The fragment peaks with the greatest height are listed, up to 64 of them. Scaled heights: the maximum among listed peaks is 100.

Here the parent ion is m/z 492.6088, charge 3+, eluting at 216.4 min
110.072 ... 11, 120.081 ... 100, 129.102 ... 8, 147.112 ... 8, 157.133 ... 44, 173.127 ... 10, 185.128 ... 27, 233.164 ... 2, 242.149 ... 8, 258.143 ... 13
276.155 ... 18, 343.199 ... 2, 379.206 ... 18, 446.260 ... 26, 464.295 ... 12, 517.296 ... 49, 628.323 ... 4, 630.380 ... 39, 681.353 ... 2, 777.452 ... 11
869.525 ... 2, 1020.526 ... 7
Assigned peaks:
- 120.081: imm. F
- 129.102: y1-H2O
- 147.112: y1
- 157.133: a2
- 185.128: b2
- 242.149: int(LAG)
- 258.143: y2-H2O
- 276.155: y2
- 343.199: b4
- 446.260: y4
- 517.296: y5
- 628.323: b7
- 630.380: y6
- 681.353: b8-H2O
- 777.452: y7
- 1020.526: y10
Peptide candidates:
1. ALASLGDAFLAGIEK [99%]
Modifications: none; Molecular formula: C67H110N16O21; Precursor error: +1.0 ppm; Matched intensity: 87%; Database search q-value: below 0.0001; Protein: Glycine--tRNA ligase beta subunit (glyS, Q88RR9); Position in protein: 19-33; Protein's organism: Pseudomonas putida; Observed mass: 1474.805 Da; Order not fixed by the main ion series: A1-L2, A3-S4, G6-D7, G12-I13

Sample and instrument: Sample: Pseudomonas putida KT2440. Sample details: strain: PaW85 (KT2440 isogenic); material: whole cells; genotype: rluA deletion; medium: M9 glucose + casamino acids; time: mid-log phase. Peptides were produced with trypsin as the protease. The mass spectrometer used for acquisition was LTQ Orbitrap XL.